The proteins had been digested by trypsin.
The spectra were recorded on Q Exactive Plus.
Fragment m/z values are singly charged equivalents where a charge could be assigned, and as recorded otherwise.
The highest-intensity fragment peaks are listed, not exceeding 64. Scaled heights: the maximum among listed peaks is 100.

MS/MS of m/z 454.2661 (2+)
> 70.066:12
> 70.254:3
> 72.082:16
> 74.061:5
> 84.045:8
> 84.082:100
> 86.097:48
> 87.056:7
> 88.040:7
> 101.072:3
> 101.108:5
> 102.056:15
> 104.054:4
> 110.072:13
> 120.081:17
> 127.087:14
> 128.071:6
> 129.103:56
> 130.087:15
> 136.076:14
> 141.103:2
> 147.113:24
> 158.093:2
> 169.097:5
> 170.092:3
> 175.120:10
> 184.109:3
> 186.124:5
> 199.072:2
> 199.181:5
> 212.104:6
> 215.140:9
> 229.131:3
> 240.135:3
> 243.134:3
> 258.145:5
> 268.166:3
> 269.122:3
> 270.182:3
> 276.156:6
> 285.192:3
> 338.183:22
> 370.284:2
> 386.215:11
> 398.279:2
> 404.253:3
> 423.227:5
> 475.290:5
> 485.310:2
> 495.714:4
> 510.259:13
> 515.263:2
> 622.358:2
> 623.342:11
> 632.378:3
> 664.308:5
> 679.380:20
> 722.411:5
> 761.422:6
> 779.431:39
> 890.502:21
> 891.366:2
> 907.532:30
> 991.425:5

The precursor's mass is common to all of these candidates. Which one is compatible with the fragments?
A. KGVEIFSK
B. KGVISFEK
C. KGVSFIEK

B, i.e. KGVISFEK.

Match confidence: 0.99
Peak assignments: y1 +K 147.113; y2 +E 276.156; y3 +F 423.227; y4 +S 510.259; y5 +I 623.342; y6 +V 722.411; y7 +G 779.431; b2 +KG 186.124; b3 +V 285.192; b4 +I 398.279; b5 +S 485.310; b6 +F 632.378; b7 +E 761.422; y1-H2O 129.103; y1-NH3 130.087; y2-H2O 258.145; b2-NH3 169.097; b3-NH3 268.166; a1 101.108; a4 370.284; precursor 907.532; internal GVI 270.182; immonium V 72.082; immonium E-H2O 84.045; immonium K-NH3 84.082; immonium L/I 86.097; immonium E 102.056; immonium F 120.081